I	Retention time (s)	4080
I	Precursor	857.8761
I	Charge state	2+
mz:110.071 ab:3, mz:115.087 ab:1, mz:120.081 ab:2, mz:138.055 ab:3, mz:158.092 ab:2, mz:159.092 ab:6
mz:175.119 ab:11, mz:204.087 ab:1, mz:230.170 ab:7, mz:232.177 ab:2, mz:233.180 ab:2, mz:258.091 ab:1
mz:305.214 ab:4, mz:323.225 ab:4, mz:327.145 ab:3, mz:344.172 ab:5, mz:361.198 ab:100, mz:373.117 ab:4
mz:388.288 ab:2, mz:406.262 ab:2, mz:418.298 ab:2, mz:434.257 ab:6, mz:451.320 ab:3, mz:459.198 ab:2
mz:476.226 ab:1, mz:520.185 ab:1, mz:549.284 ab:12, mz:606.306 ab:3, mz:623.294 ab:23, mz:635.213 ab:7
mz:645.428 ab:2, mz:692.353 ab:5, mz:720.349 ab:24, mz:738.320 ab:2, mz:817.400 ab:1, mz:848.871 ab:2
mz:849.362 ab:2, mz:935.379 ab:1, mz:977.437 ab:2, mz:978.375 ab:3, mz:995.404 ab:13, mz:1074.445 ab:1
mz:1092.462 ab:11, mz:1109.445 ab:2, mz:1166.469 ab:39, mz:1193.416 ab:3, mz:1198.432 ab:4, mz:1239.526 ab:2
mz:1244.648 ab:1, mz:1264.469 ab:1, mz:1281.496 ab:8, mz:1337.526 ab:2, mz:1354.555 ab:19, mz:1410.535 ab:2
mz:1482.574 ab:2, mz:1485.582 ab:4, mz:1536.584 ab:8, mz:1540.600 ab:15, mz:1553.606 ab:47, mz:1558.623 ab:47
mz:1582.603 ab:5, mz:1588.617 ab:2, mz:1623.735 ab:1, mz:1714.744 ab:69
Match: [+304.2071]-EDGNPC[+57.0215]DFDWR
Certainty: 0.99
Modified residues: a TMTpro tag on the N-terminus and carbamidomethylation on C6 | Elemental formula: C67[13C]7H104N18[15N]2O25S | Share of listed intensity explained: 70% | Cleavages seen: 10 of 10 | Source protein: Thioredoxin-related transmembrane protein 2 (Tmx2, Q5XIK2) | Measured neutral mass: 1713.738 Da
Ion assignments:
| m/z | ion |
|---|---|
| 120.08 | imm F |
| 158.09 | y1-NH3 |
| 159.09 | imm W |
| 175.12 | y1 |
| 258.09 | int PC[+57.0215] |
| 305.21 | cleaved tag |
| 344.17 | y2-NH3 |
| 361.20 | y2 |
| 373.12 | int PC[+57.0215]D |
| 406.26 | a1 |
| 434.26 | b1 |
| 459.20 | y3-NH3 |
| 476.23 | y3 |
| 520.19 | int PC[+57.0215]DF |
| 549.28 | b2 |
| 606.31 | b3 |
| 623.29 | y4 |
| 635.21 | int PC[+57.0215]DFD |
| 692.35 | a4 |
| 720.35 | b4 |
| 738.32 | y5 |
| 817.40 | b5 |
| 848.87 | prec-H2O++ |
| 849.36 | prec-NH3++ |
| 977.44 | b6 |
| 978.38 | y7-NH3 |
| 995.40 | y7 |
| 1074.45 | b7-H2O |
| 1092.46 | b7 |
| 1109.45 | y8 |
| 1166.47 | y9 |
| 1239.53 | b8 |
| 1264.47 | y10-NH3 |
| 1281.50 | y10 |
| 1337.53 | b9-NH3 |
| 1354.56 | b9 |
| 1714.74 | prec |

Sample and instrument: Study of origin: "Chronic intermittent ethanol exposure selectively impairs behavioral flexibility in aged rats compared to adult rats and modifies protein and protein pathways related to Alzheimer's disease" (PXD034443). Sample source (organism): Rattus norvegicus. The proteins had been digested by trypsin. The measurements were made on Q Exactive HF.